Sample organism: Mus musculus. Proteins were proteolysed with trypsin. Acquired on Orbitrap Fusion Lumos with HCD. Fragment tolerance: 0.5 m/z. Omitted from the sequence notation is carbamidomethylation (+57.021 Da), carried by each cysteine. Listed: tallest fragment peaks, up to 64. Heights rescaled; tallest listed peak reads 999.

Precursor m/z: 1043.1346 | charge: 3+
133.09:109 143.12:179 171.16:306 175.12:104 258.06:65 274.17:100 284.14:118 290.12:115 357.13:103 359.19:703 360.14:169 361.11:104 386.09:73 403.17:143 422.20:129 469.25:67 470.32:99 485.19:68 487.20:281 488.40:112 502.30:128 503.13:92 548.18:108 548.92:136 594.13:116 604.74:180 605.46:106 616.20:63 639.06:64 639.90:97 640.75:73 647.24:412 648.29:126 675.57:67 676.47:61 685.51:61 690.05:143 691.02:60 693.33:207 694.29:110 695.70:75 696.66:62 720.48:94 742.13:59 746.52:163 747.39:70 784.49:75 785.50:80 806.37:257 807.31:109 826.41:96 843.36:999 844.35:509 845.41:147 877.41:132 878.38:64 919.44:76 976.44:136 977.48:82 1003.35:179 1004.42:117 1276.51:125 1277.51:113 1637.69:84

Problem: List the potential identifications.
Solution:
1. AVLPCQHAVLCELCAEGSECPVCQPSR: 99%

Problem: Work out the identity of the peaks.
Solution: 143.12 a2 | 171.16 b2 | 175.12 y1 | 284.14 b3 | 359.19 y3 | 360.14 y3+i | 422.20 y7^2 | 469.25 y4-H2O | 487.20 y4 | 502.30 y8^2 | 639.06 y11^2 | 647.24 y5 | 648.29 y5+i | 690.05 b12^2 | 746.52 b13^2 | 806.37 b7 | 807.31 b7+i | 826.41 b14^2 or y7-NH3 | 843.36 y7 | 844.35 y7+i | 877.41 b8 | 878.38 b8+i | 976.44 b9 | 977.48 b9+i | 1003.35 y8 | 1004.42 y8+i | 1276.51 y11 | 1277.51 y11+i

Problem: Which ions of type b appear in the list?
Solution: b2, b3, b7, b8, b9, b12 and b13.